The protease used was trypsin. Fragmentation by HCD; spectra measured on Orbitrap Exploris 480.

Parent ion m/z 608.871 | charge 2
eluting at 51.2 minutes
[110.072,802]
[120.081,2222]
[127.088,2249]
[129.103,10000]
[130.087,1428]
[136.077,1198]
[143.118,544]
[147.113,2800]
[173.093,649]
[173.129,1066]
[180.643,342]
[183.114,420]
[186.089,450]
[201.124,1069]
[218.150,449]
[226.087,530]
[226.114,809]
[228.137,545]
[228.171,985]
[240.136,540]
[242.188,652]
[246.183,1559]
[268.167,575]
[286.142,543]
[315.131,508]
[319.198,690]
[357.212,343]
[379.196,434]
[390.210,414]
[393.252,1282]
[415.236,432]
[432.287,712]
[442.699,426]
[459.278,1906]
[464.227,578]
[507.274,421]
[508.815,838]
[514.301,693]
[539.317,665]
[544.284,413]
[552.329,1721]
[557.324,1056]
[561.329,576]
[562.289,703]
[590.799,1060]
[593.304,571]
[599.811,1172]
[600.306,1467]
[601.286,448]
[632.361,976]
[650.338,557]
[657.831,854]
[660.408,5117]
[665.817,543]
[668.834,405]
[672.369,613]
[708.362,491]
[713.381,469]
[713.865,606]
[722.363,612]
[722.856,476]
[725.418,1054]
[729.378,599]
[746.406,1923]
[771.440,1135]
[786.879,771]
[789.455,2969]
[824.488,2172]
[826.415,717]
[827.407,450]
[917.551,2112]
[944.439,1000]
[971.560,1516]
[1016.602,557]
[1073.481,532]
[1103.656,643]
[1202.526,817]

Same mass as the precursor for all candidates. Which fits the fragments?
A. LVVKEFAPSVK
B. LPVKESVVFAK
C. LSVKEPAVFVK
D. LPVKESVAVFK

Candidate C. Matched b and y ions: 5 for A, 4 for B, 16 for C and 5 for D.

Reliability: 99%
Interpreted peaks: {"F immonium": 120.081, "y1-H2O": 129.103, "y1-NH3": 130.087, "y1": 147.113, "a2": 173.129, "b2-H2O": 183.114, "b2": 201.124, "y2-H2O": 228.171, "y2": 246.183, "int PAV": 268.167, "int VKE": 357.212, "y3": 393.252, "int PAVF": 415.236, "y8++": 459.278, "y9++": 508.815, "int PAVFV": 514.301, "b5-H2O": 539.317, "y10++": 552.329, "b5": 557.324, "y6": 660.408, "b7": 725.418, "y7-H2O": 771.440, "y7": 789.455, "b8": 824.488, "y8": 917.551, "b9": 971.560, "y9": 1016.602, "y10": 1103.656}
Further peaks fit a co-eluting peptide: IKELTERAEDEEELNAELTAK (4+, m/z 608.56): y2 218.150, b2 242.188, y3 319.198, y4 432.287, y5 561.329, y6 632.361, y7 746.406